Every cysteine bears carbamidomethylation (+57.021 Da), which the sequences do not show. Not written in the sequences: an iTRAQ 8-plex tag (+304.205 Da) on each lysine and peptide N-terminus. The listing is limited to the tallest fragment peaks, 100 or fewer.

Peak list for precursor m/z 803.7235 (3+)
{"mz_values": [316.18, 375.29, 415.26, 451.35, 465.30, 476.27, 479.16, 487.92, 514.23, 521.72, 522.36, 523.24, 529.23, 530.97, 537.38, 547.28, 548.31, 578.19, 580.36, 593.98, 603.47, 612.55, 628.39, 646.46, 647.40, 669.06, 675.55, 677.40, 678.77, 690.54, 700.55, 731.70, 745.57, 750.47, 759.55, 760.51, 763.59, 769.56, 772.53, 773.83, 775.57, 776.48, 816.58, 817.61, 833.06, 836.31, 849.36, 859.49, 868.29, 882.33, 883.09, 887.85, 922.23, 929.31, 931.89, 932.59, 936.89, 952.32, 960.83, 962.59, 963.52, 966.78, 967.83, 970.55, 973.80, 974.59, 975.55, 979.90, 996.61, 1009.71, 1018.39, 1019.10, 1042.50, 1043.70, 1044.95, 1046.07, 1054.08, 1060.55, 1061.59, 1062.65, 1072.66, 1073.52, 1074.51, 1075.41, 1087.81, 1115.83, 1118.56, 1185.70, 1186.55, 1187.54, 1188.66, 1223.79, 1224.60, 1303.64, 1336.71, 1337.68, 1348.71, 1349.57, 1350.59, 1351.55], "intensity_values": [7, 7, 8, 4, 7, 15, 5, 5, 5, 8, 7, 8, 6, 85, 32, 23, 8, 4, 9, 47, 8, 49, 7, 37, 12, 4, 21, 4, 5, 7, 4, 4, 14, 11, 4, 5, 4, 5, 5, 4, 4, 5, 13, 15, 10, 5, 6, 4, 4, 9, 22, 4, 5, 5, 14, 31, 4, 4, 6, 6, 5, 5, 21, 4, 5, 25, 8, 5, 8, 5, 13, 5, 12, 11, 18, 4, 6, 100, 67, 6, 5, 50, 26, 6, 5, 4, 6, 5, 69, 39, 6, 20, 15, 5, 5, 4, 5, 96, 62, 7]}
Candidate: CYCADVIYPM[Oxidation]AVVATAER [99%]
Mods: oxidation on M10; Elemental formula: C97[13C]7H165N26[15N]O32S3; Precursor error: +0.2 ppm; Explained intensity: 70%; Cleavages seen: 12 of 17; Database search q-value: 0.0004; Protein match: mRNA export factor (Rae1, Q3SWS8); Residues whose order the peaks leave open: Y2-A4, P9-M10, A16-R18
Fragment annotation: 375.29 [y3], 465.30 [b1], 476.27 [y4], 530.97 [y10(2+)], 537.38 [b6(2+)], 547.28 [y5], 548.31 [y5 M+1], 593.98 [b7(2+)], 612.55 [y11(2+)], 646.46 [y6], 647.40 [y6 M+1], 669.06 [y12(2+)], 675.55 [b8(2+)], 745.57 [y7], 816.58 [y8], 833.06 [b11(2+)], 859.49 [b4], 882.33 [b12(2+) or y16-18(2+)], 931.89 [b13(2+)], 967.83 [b14(2+)], 974.59 [b5], 975.55 [b5 M+1], 1018.39 [b15(2+)], 1060.55 [y10], 1061.59 [y10 M+1], 1073.52 [b6], 1074.51 [b6 M+1], 1186.55 [b7], 1187.54 [b7 M+1], 1223.79 [y11], 1224.60 [y11 M+1], 1336.71 [y12], 1337.68 [y12 M+1], 1349.57 [b8], 1350.59 [b8 M+1]

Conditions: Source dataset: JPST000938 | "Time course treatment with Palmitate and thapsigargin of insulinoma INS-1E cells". Species: Rattus rattus. Experimental condition: material: INS-1E insulinoma cells; strain: INS-1E. Enzymatic digestion was performed using trypsin. Instrument: LTQ Orbitrap Velos, CID. The fragment scans are low resolution (about ±0.5 m/z).